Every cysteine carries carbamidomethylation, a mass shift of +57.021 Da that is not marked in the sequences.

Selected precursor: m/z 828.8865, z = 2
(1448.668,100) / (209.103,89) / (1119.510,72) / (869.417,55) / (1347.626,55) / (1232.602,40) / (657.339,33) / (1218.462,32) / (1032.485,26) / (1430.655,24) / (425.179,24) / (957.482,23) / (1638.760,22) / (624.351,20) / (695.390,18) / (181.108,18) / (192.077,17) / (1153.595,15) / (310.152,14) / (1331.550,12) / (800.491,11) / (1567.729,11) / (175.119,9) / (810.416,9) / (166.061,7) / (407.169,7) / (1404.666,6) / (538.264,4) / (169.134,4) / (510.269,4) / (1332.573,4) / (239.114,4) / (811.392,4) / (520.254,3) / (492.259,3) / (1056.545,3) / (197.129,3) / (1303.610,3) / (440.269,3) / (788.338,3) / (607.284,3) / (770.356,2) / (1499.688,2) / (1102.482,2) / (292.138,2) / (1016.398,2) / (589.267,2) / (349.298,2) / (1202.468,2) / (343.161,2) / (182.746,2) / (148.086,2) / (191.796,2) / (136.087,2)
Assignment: AHTDISYPDFTAYR
Chance of being right: 99%
Mods: none
Formula: C75H105N19O24
Explained intensity: 72%
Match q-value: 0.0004
Organism: Trichoplusia ni
Neutral mass: 1655.758 Da
Peptide ends: one end was not made by the enzyme
Interpreted peaks:
(1448.668,100) = y12 / (209.103,89) = b2 / (1119.510,72) = y9 / (869.417,55) = y7 / (1347.626,55) = y11 / (1232.602,40) = y10 / (657.339,33) = y5 / (1218.462,32) = ? / (1032.485,26) = y8 / (1430.655,24) = y12-H2O / (425.179,24) = b4 / (957.482,23) = ? / (1638.760,22) = ? / (624.351,20) = ? / (695.390,18) = ? / (181.108,18) = a2 / (192.077,17) = ? / (1153.595,15) = ? / (310.152,14) = b3 / (1331.550,12) = ? / (800.491,11) = ? / (1567.729,11) = y13-H2O / (175.119,9) = y1 / (810.416,9) = ? / (166.061,7) = ? / (407.169,7) = b4-H2O / (1404.666,6) = ? / (538.264,4) = b5 / (169.134,4) = ? / (510.269,4) = y4 / (1332.573,4) = ? / (239.114,4) = int(HT) / (811.392,4) = ? / (520.254,3) = b5-H2O / (492.259,3) = y4-H2O / (1056.545,3) = ? / (197.129,3) = ? / (1303.610,3) = ? / (440.269,3) = ? / (788.338,3) = ? / (607.284,3) = b6-H2O / (770.356,2) = b7-H2O / (1499.688,2) = ? / (1102.482,2) = y9-NH3 / (292.138,2) = b3-H2O / (1016.398,2) = ? / (589.267,2) = ? / (349.298,2) = ? / (1202.468,2) = ? / (343.161,2) = ? / (182.746,2) = ? / (148.086,2) = ? / (191.796,2) = ? / (136.087,2) = ?

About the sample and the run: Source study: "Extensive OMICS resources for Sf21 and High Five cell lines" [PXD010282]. Organisms in this study: Spodoptera frugiperda and Trichoplusia ni. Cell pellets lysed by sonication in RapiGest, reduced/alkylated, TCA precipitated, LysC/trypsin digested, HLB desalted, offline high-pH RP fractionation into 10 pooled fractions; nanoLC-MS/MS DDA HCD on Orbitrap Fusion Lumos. Digestion enzyme: trypsin. Where isotope peaks gave a fragment's charge, it was converted to its singly charged m/z.